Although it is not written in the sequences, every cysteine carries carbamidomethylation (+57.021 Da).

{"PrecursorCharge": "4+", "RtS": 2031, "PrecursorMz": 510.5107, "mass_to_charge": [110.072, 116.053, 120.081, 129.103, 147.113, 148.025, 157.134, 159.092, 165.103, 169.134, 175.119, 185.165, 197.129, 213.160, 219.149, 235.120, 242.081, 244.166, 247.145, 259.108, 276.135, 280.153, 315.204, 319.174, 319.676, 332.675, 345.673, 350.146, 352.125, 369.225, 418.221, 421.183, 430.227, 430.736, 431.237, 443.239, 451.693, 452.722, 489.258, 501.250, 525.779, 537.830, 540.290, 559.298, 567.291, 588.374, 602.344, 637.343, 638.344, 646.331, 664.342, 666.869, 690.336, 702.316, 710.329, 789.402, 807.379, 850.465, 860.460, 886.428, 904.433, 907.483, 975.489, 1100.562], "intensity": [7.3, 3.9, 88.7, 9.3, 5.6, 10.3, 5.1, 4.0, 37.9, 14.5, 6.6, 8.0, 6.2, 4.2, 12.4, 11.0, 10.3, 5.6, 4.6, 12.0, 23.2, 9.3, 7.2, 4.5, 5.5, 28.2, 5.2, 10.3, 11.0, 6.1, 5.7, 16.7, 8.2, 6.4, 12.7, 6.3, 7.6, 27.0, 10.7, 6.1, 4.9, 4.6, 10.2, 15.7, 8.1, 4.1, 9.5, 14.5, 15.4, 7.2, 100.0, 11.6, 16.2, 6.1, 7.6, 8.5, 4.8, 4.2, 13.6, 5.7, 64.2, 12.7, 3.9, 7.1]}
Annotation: y1 +K = 147.113, y2 +P = 244.166, y3 +A = 315.204, y4 +D = 430.227, y5 +H = 567.291, y6 +P = 664.342, y6 2+ = 332.675, y8 +PV = 860.460, y8 2+ = 430.736, y9 +D = 975.489, b2 +FQ = 276.135, y1-H2O = 129.103, y6-H2O = 646.331, b2-NH3 = 259.108, internal-PHD = 350.146, internal-PHDA = 421.183, internal-PPHVQ = 559.298, internal-PPHVQM = 690.336, imm(H) = 110.072, imm(F) = 120.081
Shortlist:
#1 FQPPHVQMVDPVPHDAPK (near certain, 99%)
Molecular formula: C93H139N25O25S
Calculated mass: 2038.0095 Da
Precursor mass error: +2.1 ppm
Matched intensity: 47%
Source protein: Metallophosphoesterase domain-containing protein 1 (MPPED1, O15442)
Residues: 68-85
Taxon: Homo sapiens
Measured neutral mass: 2038.014 Da

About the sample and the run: Taxonomy: Homo sapiens. Peptides were produced with trypsin as the protease. Fragmented by HCD.